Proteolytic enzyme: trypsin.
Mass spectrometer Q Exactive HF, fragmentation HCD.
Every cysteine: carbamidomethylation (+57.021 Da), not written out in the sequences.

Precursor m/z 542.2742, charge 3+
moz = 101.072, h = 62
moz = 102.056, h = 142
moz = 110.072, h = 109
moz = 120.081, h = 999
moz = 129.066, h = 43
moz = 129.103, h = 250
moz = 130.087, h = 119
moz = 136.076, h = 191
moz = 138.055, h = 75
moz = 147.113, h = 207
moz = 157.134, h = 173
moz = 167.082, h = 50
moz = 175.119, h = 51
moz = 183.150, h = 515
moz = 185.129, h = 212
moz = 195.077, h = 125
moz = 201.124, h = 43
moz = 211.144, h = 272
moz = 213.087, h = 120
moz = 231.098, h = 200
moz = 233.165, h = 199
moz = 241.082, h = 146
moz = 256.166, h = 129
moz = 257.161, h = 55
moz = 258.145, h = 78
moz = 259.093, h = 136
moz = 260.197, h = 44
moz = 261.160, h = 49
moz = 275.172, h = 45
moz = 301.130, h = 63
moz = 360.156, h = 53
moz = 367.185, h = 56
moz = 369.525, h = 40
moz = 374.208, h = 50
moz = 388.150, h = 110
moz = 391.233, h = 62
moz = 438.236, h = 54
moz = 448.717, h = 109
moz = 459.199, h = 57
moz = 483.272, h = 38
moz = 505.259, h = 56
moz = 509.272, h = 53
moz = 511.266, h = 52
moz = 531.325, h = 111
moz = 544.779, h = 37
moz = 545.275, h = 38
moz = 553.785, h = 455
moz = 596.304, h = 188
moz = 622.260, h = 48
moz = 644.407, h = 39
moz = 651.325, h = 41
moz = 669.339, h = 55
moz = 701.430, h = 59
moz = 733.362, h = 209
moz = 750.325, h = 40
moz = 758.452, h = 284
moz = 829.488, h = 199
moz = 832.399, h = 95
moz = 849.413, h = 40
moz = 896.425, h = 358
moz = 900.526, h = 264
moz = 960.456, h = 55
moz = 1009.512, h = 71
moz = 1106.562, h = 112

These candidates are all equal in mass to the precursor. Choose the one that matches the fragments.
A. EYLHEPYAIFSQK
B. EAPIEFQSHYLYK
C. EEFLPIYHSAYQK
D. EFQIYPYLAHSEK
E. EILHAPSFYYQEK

Candidate C. b and y ions that find a matching peak: 3 for A, 1 for B, 14 for C, 1 for D and 1 for E.

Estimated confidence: 99%
Peaks accounted for: 147.11 (y1), 275.17 (y2), 438.24 (y3), 509.27 (y4), 596.30 (y5), 733.36 (y6), 367.19 (y6^2+), 896.43 (y7), 448.72 (y7^2+), 1009.51 (y8), 505.26 (y8^2+), 1106.56 (y9), 553.79 (y9^2+), 259.09 (b2), 129.10 (y1-18), 130.09 (y1-17), 257.16 (y2-18), 258.15 (y2-17), 544.78 (y9-18^2+), 545.28 (y9-17^2+), 241.08 (b2-18), 388.15 (b3-18), 102.06 (a1), 231.10 (a2), 183.15 (internal-LP-28), 211.14 (internal-LP), 233.17 (internal-FL-28), 261.16 (internal-FL), 301.13 (internal-YH), 374.21 (internal-PIY), 459.20 (internal-YHSA), 511.27 (internal-PIYH), 669.34 (internal-PIYHSA), 101.07 (Q immonium), 110.07 (H immonium), 120.08 (F immonium), 136.08 (Y immonium)